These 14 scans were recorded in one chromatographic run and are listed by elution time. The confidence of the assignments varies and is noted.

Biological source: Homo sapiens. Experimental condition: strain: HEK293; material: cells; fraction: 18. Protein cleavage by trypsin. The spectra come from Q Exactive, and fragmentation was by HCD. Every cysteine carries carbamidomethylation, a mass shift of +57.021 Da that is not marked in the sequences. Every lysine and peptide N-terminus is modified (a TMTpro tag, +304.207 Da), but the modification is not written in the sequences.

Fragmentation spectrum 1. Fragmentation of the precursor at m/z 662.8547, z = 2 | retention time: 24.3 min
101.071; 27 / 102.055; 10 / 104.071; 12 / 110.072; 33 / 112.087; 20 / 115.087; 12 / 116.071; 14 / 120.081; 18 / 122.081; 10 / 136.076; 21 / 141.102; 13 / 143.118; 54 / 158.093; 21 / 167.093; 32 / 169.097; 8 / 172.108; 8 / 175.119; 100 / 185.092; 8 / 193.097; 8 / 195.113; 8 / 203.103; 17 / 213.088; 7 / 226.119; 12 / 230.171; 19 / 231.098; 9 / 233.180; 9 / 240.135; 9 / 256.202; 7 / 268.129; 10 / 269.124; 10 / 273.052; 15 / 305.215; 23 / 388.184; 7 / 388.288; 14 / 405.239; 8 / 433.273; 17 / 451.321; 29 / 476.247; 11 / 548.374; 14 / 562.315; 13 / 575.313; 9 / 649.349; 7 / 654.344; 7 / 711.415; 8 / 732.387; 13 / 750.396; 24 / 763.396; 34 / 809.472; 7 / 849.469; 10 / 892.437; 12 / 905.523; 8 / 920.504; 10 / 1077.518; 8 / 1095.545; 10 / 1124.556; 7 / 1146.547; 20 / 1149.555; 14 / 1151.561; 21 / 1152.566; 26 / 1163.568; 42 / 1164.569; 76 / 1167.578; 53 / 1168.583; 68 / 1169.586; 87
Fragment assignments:
m/z 175.119: y1
m/z 476.247: y4
m/z 575.313: y5
m/z 763.396: y7
m/z 892.437: y8
m/z 433.273: b1
m/z 562.315: b2
m/z 649.349: b3
m/z 750.396: b4
m/z 849.469: b5
m/z 920.504: b6
m/z 158.093: y1-NH3
m/z 388.184: y3-NH3
m/z 732.387: b4-H2O
m/z 654.344: p-NH3^2+
m/z 101.071: immonium Q
m/z 102.055: immonium E
m/z 112.087: immonium R-NH3
m/z 305.215: whole tag
Assignment: QESTVATER [99%]

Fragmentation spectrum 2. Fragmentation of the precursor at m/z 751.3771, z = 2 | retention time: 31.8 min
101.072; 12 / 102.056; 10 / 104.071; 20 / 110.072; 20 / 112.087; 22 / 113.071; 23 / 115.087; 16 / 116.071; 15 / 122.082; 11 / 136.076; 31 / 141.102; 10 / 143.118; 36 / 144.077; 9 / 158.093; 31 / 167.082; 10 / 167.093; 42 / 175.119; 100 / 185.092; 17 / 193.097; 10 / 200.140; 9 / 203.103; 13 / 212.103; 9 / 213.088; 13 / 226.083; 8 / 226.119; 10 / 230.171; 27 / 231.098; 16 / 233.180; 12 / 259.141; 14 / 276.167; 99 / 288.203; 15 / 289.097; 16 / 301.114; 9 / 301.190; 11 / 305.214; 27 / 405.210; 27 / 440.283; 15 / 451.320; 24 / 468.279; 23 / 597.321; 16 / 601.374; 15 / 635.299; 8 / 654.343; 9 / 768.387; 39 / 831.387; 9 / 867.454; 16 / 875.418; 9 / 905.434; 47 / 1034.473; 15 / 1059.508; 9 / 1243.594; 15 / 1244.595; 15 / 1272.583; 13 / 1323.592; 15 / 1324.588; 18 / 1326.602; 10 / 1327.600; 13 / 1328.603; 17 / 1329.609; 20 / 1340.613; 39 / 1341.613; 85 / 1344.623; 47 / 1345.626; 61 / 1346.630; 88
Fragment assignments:
m/z 175.119: y1
m/z 276.167: y2
m/z 405.210: y3
m/z 635.299: y5
m/z 905.434: y8
m/z 1034.473: y9
m/z 468.279: b1
m/z 597.321: b2
m/z 654.343: b3
m/z 768.387: b4
m/z 867.454: b5
m/z 158.093: y1-NH3
m/z 259.141: y2-NH3
m/z 831.387: y7-NH3
m/z 440.283: a1
m/z 301.114: internal-EGN
m/z 102.056: immonium E
m/z 112.087: immonium R-NH3
m/z 136.076: immonium Y
m/z 305.214: whole tag
Assignment: YEGNVTEETR [99%]

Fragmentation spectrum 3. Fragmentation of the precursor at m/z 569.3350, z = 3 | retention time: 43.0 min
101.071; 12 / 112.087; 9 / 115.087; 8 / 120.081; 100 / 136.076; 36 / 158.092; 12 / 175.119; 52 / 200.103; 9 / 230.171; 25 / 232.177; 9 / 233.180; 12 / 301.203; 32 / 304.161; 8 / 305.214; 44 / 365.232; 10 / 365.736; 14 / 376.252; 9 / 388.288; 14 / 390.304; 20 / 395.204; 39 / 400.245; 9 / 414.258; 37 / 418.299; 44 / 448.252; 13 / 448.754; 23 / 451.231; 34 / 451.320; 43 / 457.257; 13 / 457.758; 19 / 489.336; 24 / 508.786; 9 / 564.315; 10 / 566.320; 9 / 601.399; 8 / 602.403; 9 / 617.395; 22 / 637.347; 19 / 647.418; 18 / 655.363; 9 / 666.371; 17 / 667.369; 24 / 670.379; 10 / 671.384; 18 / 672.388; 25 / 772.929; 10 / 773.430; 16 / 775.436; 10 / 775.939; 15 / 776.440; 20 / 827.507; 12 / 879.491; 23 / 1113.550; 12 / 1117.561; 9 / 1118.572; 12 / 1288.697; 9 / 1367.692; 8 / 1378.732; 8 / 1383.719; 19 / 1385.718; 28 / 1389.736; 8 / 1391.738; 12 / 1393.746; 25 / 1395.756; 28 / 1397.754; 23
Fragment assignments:
m/z 451.320: y1
m/z 827.507: y4
m/z 414.258: y4^2+
m/z 1288.697: y8
m/z 418.299: b1
m/z 489.336: b2
m/z 617.395: b3
m/z 879.491: b5
m/z 647.418: y3-NH3
m/z 390.304: a1
m/z 101.071: immonium Q
m/z 112.087: immonium R-NH3
m/z 120.081: immonium F
m/z 136.076: immonium Y
m/z 305.214: whole tag
Assignment: LAQFDYGRK [95%]

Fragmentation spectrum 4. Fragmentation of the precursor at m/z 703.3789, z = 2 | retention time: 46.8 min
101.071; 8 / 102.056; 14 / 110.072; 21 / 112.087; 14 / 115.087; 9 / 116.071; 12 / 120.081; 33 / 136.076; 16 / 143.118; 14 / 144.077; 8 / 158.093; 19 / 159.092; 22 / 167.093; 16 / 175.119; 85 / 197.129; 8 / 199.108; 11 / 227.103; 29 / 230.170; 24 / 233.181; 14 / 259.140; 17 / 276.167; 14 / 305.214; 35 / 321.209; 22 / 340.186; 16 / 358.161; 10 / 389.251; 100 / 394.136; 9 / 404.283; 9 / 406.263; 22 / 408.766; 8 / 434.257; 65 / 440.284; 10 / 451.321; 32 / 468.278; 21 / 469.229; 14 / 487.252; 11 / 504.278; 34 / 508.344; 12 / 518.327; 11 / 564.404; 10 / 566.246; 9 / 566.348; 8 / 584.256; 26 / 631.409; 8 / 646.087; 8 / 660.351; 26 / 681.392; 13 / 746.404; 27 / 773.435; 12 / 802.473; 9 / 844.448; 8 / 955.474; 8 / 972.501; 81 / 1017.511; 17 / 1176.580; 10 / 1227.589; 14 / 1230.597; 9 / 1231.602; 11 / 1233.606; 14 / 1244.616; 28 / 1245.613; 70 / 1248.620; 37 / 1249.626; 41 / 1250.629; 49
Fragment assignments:
m/z 175.119: y1
m/z 276.167: y2
m/z 389.251: y3
m/z 504.278: y4
m/z 746.404: y6
m/z 972.501: y8
m/z 434.257: b1
m/z 660.351: b3
m/z 773.435: b4
m/z 1017.511: b6
m/z 158.093: y1-NH3
m/z 259.140: y2-NH3
m/z 487.252: y4-NH3
m/z 955.474: y8-NH3
m/z 406.263: a1
m/z 340.186: internal-PEL
m/z 358.161: internal-LED
m/z 469.229: internal-PELE
m/z 584.256: internal-PELED
m/z 102.056: immonium E
m/z 112.087: immonium R-NH3
m/z 305.214: whole tag
Assignment: EPELEDLTR [99%]

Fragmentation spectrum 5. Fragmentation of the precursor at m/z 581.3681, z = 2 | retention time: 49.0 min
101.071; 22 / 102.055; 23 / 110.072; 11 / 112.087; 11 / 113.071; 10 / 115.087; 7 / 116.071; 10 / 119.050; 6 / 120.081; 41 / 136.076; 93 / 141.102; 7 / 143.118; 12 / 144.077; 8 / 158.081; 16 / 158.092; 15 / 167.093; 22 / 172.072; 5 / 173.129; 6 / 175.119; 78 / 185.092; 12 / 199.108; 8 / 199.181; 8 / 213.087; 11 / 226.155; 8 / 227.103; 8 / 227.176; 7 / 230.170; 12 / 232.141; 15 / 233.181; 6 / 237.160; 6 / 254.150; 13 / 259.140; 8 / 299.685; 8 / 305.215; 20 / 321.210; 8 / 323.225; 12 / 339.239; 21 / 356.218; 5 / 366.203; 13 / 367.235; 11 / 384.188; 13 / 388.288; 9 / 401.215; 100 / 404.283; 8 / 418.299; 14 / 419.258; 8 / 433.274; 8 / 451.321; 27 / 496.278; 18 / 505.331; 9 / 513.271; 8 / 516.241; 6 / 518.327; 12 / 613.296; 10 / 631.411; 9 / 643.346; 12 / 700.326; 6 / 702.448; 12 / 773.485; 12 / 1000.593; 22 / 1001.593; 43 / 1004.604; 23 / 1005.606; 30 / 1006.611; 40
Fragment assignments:
m/z 175.119: y1
m/z 419.258: b1
m/z 518.327: b2
m/z 631.411: b3
m/z 702.448: b4
m/z 773.485: b5
m/z 158.092: y1-NH3
m/z 259.140: y2-NH3
m/z 112.087: immonium R-NH3
m/z 305.215: whole tag
Assignment: NVLAAITR [90%]

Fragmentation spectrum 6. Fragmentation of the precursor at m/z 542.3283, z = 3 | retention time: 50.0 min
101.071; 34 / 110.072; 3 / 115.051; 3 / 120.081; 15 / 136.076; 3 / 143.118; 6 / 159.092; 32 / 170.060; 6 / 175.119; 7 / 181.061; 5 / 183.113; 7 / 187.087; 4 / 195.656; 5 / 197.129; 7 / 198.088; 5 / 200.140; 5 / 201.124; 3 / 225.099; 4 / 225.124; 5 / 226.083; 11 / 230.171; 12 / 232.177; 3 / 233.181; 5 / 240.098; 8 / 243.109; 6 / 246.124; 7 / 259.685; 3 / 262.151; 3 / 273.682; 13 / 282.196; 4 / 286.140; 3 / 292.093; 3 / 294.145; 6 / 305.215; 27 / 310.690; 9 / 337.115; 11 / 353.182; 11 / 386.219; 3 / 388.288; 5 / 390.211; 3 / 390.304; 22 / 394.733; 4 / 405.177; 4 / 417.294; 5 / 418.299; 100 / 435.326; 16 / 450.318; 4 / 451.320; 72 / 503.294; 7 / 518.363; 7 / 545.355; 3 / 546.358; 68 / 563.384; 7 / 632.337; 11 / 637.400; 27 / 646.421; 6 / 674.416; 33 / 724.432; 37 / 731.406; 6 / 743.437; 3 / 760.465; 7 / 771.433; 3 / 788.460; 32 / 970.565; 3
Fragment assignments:
m/z 451.320: y1
m/z 637.400: y2
m/z 724.432: y3
m/z 418.299: b1
m/z 546.358: b2
m/z 674.416: b3
m/z 788.460: b4
m/z 310.690: y2-NH3^2+
m/z 771.433: b4-NH3
m/z 970.565: b6-H2O
m/z 390.304: a1
m/z 518.363: a2
m/z 646.421: a3
m/z 760.465: a4
m/z 183.113: internal-IS-H2O
m/z 201.124: internal-IS
m/z 243.109: internal-QN
m/z 101.071: immonium Q
m/z 159.092: immonium W
m/z 305.215: whole tag
Assignment: LQQNISWK [99%]

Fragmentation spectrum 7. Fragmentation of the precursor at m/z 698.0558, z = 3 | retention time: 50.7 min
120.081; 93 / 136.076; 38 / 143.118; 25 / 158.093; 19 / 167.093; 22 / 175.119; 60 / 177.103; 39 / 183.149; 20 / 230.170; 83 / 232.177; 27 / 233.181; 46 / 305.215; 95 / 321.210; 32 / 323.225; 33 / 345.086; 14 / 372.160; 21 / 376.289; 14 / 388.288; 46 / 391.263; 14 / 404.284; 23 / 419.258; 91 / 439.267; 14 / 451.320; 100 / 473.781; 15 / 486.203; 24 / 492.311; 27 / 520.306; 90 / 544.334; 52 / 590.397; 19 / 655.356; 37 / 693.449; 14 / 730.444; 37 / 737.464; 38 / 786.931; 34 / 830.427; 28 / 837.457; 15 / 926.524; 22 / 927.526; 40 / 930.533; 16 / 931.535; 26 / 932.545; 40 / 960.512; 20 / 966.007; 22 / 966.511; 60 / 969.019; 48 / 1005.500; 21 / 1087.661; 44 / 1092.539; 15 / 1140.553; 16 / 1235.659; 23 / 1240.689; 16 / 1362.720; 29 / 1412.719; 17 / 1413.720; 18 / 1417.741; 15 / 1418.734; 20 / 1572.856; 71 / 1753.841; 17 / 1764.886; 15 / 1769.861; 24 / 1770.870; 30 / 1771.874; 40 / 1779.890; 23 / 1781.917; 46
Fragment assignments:
m/z 451.320: y1
m/z 1087.661: y6
m/z 544.334: y6^2+
m/z 1362.720: y8
m/z 1572.856: y10
m/z 786.931: y10^2+
m/z 837.457: y11^2+
m/z 419.258: b1
m/z 520.306: b2
m/z 730.444: b4
m/z 1005.500: b6
m/z 1092.539: b7
m/z 590.397: y2-NH3
m/z 737.464: y3-NH3
m/z 391.263: a1
m/z 492.311: a2
m/z 486.203: internal-PLCD
m/z 120.081: immonium F
m/z 305.215: whole tag
Assignment: NTPLCDSFVFRK [99%]

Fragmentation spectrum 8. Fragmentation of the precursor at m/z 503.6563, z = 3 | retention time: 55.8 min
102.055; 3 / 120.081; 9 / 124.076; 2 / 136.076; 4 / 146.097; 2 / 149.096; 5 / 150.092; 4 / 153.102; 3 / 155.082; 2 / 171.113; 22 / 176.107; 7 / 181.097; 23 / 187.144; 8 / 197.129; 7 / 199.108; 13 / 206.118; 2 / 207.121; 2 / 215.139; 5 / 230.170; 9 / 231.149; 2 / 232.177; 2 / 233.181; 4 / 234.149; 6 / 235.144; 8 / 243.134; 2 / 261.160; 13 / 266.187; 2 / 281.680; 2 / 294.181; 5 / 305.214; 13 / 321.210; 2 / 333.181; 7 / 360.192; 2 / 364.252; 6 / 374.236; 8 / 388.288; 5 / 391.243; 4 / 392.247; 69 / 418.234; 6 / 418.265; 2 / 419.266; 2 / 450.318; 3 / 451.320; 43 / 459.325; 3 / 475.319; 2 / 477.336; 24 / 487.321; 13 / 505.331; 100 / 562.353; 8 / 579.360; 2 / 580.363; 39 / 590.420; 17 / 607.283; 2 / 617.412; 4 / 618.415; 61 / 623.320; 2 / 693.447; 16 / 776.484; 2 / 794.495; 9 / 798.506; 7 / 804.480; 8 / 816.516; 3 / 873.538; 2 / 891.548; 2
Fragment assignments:
m/z 451.320: y1
m/z 580.363: y2
m/z 693.447: y3
m/z 794.495: y4
m/z 891.548: y5
m/z 392.247: b1
m/z 505.331: b2
m/z 618.415: b3
m/z 816.516: b5
m/z 562.353: y2-H2O
m/z 281.680: y2-H2O^2+
m/z 776.484: y4-H2O
m/z 873.538: y5-H2O
m/z 487.321: b2-H2O
m/z 798.506: b5-H2O
m/z 364.252: a1
m/z 477.336: a2
m/z 590.420: a3
m/z 171.113: internal-PT-CO
m/z 181.097: internal-PT-H2O
m/z 187.144: internal-TL-CO
m/z 197.129: internal-TL-H2O
m/z 199.108: internal-PT
m/z 215.139: internal-TL
m/z 243.134: internal-LE
m/z 102.055: immonium E
m/z 305.214: whole tag
Assignment: SLLPTLEK [50%]; else SLIPTLEK [50%]
The sequence fits with Ile and with Leu.

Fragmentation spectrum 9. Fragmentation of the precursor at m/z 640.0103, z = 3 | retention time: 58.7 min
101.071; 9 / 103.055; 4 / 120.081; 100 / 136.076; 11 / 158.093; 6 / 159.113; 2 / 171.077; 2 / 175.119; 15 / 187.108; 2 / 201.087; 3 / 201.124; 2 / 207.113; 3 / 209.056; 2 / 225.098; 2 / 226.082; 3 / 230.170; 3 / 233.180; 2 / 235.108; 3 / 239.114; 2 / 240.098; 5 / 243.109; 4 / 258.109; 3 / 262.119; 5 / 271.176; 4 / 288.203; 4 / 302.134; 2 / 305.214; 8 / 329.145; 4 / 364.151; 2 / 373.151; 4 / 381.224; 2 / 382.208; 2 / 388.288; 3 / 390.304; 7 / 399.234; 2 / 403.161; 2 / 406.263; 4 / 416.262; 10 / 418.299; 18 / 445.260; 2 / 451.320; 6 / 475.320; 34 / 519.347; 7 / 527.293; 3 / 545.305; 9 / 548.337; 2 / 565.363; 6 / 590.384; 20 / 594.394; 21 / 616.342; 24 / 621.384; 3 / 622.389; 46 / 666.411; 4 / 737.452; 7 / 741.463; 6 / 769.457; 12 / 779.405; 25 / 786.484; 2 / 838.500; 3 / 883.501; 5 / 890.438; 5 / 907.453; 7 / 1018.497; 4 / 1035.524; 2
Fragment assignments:
m/z 175.119: y1
m/z 288.203: y2
m/z 416.262: y3
m/z 545.305: y4
m/z 616.342: y5
m/z 779.405: y6
m/z 1035.524: y8
m/z 418.299: b1
m/z 475.320: b2
m/z 622.389: b3
m/z 769.457: b4
m/z 883.501: b5
m/z 158.093: y1-NH3
m/z 271.176: y2-NH3
m/z 399.234: y3-NH3
m/z 527.293: y4-H2O
m/z 890.438: y7-NH3
m/z 1018.497: y8-NH3
m/z 390.304: a1
m/z 594.394: a3
m/z 741.463: a4
m/z 201.087: internal-AE
m/z 207.113: internal-YA-CO
m/z 235.108: internal-YA
m/z 240.098: internal-EQ-H2O
m/z 243.109: internal-NQ
m/z 258.109: internal-EQ
m/z 262.119: internal-FN
m/z 329.145: internal-AEQ
m/z 364.151: internal-YAE
m/z 101.071: immonium Q
m/z 120.081: immonium F
m/z 136.076: immonium Y
m/z 305.214: whole tag
Assignment: IGFFNQQYAEQLR [99%]
Probable second peptide in the scan: TLAFTSVDLTNK, charge 3, m/z 640.04; its peaks: y1 451.320, b2 519.347, y2 565.363, b3 590.384, y3 666.411, b4 737.452, b5 838.500

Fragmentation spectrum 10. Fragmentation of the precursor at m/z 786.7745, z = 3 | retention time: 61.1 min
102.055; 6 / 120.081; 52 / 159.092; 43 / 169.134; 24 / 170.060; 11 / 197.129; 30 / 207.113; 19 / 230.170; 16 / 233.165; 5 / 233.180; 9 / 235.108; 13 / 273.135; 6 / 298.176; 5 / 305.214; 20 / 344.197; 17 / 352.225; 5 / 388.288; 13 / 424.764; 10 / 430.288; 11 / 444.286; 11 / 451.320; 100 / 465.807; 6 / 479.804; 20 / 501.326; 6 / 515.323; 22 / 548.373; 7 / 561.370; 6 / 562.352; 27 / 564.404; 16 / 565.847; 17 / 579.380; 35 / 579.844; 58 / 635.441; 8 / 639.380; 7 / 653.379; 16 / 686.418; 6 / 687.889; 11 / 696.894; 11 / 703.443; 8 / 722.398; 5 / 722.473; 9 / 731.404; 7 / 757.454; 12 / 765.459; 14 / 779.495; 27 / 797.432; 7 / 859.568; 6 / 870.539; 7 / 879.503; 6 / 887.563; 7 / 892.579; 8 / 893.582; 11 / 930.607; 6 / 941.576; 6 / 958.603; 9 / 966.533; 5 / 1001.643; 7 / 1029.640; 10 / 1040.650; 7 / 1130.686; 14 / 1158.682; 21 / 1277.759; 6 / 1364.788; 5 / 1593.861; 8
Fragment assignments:
m/z 451.320: y1
m/z 579.380: y2
m/z 765.459: y3
m/z 879.503: y4
m/z 966.533: y5
m/z 703.443: b3
m/z 352.225: b3^2+
m/z 887.563: b5
m/z 444.286: b5^2+
m/z 958.603: b6
m/z 479.804: b6^2+
m/z 1029.640: b7
m/z 515.323: b7^2+
m/z 1158.682: b8
m/z 579.844: b8^2+
m/z 653.379: b9^2+
m/z 696.894: b10^2+
m/z 1593.861: b12
m/z 797.432: b12^2+
m/z 561.370: y2-H2O
m/z 562.352: y2-NH3
m/z 686.418: b3-NH3
m/z 757.454: b4-NH3
m/z 870.539: b5-NH3
m/z 941.576: b6-NH3
m/z 687.889: b10-H2O^2+
m/z 731.404: b11-H2O^2+
m/z 859.568: a5
m/z 930.607: a6
m/z 1001.643: a7
m/z 1130.686: a8
m/z 207.113: internal-FS-CO
m/z 235.108: internal-FS
m/z 102.055: immonium E
m/z 120.081: immonium F
m/z 159.092: immonium W
m/z 305.214: whole tag
Assignment: RLEALAAEFSSNWQK [99%]

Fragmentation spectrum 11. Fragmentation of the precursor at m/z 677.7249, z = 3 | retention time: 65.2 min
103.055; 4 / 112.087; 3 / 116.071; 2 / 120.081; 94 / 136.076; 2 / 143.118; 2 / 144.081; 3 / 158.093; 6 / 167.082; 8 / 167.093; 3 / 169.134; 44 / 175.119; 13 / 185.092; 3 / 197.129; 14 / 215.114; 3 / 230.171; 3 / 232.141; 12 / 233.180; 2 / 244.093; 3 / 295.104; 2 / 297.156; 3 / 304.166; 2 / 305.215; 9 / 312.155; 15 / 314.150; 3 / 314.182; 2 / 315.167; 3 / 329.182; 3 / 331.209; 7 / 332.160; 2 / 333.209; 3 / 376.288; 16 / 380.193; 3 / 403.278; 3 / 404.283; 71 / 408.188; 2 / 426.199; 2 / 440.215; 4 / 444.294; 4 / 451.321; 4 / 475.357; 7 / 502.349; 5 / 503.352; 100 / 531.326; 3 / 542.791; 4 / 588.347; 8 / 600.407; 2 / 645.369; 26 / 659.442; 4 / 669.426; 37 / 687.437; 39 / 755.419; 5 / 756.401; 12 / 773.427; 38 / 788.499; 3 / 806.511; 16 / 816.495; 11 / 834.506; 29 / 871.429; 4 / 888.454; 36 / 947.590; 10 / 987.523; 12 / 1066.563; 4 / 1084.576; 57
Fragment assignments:
m/z 175.119: y1
m/z 232.141: y2
m/z 331.209: y3
m/z 444.294: y4
m/z 531.326: y5
m/z 588.347: y6
m/z 645.369: y7
m/z 773.427: y8
m/z 888.454: y9
m/z 987.523: y10
m/z 1084.576: y11
m/z 542.791: y11^2+
m/z 404.283: b1
m/z 503.352: b2
m/z 600.407: b3
m/z 687.437: b4
m/z 834.506: b5
m/z 947.590: b6
m/z 158.093: y1-NH3
m/z 215.114: y2-NH3
m/z 314.182: y3-NH3
m/z 755.419: y8-H2O
m/z 756.401: y8-NH3
m/z 871.429: y9-NH3
m/z 1066.563: y11-H2O
m/z 669.426: b4-H2O
m/z 816.495: b5-H2O
m/z 376.288: a1
m/z 475.357: a2
m/z 659.442: a4
m/z 806.511: a5
m/z 167.082: internal-PS-H2O
m/z 169.134: internal-VP-CO
m/z 185.092: internal-PS
m/z 197.129: internal-VP
m/z 244.093: internal-DQ
m/z 312.155: internal-PVD
m/z 314.150: internal-PSF-H2O
m/z 315.167: internal-GGSL
m/z 332.160: internal-PSF
m/z 440.215: internal-PVDQ
m/z 112.087: immonium R-NH3
m/z 120.081: immonium F
m/z 305.215: whole tag
Assignment: VVPSFLPVDQGGSLVGR [99%]

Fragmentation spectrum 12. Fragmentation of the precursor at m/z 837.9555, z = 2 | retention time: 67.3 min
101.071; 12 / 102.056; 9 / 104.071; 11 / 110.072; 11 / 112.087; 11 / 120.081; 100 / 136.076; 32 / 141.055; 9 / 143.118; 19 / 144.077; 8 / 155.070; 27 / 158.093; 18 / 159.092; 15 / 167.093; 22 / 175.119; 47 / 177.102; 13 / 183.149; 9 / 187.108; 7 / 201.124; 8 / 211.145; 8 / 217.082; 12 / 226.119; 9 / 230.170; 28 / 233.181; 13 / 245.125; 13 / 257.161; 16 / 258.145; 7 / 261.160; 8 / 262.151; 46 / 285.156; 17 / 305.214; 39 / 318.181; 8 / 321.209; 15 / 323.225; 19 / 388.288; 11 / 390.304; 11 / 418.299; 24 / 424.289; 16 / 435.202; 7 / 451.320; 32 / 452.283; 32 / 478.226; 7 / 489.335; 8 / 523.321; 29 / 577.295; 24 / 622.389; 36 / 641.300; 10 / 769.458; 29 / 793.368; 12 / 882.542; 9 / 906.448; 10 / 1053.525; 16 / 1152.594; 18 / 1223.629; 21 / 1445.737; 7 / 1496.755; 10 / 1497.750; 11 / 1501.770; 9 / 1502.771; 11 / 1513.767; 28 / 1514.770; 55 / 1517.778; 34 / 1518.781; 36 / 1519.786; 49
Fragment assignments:
m/z 175.119: y1
m/z 262.151: y2
m/z 478.226: y4
m/z 577.295: y5
m/z 793.368: y7
m/z 906.448: y8
m/z 1053.525: y9
m/z 1152.594: y10
m/z 1223.629: y11
m/z 452.283: b1
m/z 523.321: b2
m/z 622.389: b3
m/z 769.458: b4
m/z 882.542: b5
m/z 158.093: y1-NH3
m/z 245.125: y2-NH3
m/z 424.289: a1
m/z 318.181: internal-AVF
m/z 102.056: immonium E
m/z 112.087: immonium R-NH3
m/z 120.081: immonium F
m/z 305.214: whole tag
Assignment: FAVFLSEVSESR [99%]

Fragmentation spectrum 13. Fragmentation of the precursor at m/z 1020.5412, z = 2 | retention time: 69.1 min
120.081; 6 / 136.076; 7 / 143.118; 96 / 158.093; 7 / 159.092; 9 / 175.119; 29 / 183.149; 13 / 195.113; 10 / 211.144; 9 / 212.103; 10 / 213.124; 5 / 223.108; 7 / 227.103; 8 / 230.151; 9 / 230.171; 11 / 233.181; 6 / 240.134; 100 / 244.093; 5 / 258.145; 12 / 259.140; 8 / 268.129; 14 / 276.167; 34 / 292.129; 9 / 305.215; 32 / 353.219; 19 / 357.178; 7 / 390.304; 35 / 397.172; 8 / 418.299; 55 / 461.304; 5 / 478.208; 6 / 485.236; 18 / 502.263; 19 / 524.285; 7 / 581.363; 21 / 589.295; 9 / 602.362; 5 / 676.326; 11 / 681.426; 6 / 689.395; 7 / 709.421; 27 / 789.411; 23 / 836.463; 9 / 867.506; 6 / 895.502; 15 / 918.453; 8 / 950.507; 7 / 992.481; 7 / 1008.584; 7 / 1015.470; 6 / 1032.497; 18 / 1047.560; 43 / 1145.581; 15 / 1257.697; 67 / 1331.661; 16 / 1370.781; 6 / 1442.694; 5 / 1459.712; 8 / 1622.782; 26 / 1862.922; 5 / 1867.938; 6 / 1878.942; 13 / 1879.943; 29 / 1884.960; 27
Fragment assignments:
m/z 175.119: y1
m/z 276.167: y2
m/z 502.263: y4
m/z 589.295: y5
m/z 676.326: y6
m/z 789.411: y7
m/z 918.453: y8
m/z 1032.497: y9
m/z 1145.581: y10
m/z 1331.661: y11
m/z 1459.712: y12
m/z 1622.782: y13
m/z 418.299: b1
m/z 581.363: b2
m/z 709.421: b3
m/z 895.502: b4
m/z 1008.584: b5
m/z 158.093: y1-NH3
m/z 259.140: y2-NH3
m/z 485.236: y4-NH3
m/z 1015.470: y9-NH3
m/z 1442.694: y12-NH3
m/z 390.304: a1
m/z 681.426: a3
m/z 867.506: a4
m/z 227.103: internal-PE
m/z 244.093: internal-NE
m/z 292.129: internal-YQ
m/z 357.178: internal-INE
m/z 478.208: internal-YQW
m/z 136.076: immonium Y
m/z 159.092: immonium W
m/z 305.215: whole tag
Assignment: IYQWINELSSPETR [99%]

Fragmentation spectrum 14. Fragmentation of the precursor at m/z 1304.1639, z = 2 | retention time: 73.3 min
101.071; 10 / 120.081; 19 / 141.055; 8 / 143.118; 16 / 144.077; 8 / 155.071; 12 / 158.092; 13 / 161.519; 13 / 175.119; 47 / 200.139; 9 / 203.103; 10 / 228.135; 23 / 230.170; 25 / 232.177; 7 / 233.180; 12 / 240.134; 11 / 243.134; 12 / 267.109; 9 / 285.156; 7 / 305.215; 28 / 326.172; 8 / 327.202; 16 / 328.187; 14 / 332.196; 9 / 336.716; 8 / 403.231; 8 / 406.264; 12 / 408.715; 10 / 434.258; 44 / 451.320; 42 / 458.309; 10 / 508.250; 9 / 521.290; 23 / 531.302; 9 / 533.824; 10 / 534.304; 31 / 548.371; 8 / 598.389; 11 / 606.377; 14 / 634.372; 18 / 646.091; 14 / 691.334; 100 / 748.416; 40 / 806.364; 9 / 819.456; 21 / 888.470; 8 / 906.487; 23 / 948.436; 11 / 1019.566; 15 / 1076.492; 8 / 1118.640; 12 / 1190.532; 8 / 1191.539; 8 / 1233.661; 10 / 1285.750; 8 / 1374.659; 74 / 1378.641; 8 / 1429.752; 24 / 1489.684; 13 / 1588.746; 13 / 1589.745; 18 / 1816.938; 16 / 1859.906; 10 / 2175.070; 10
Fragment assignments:
m/z 175.119: y1
m/z 531.302: y4
m/z 691.334: y5
m/z 806.364: y6
m/z 948.436: y8
m/z 1076.492: y9
m/z 1190.532: y10
m/z 1374.659: y12
m/z 1489.684: y13
m/z 1588.746: y14
m/z 1859.906: y17
m/z 434.258: b1
m/z 521.290: b2
m/z 634.372: b3
m/z 748.416: b4
m/z 819.456: b5
m/z 906.487: b6
m/z 1019.566: b7
m/z 1118.640: b8
m/z 1233.661: b9
m/z 158.092: y1-NH3
m/z 888.470: b6-H2O
m/z 406.264: a1
m/z 606.377: a3
m/z 200.139: internal-LN-CO
m/z 228.135: internal-LN
m/z 328.187: internal-IVD
m/z 101.071: immonium Q
m/z 305.215: whole tag
m/z 1191.539: y10 M+1
m/z 1589.745: y14 M+1
Assignment: ESLNASIVDAINQAADCWGIR [99%]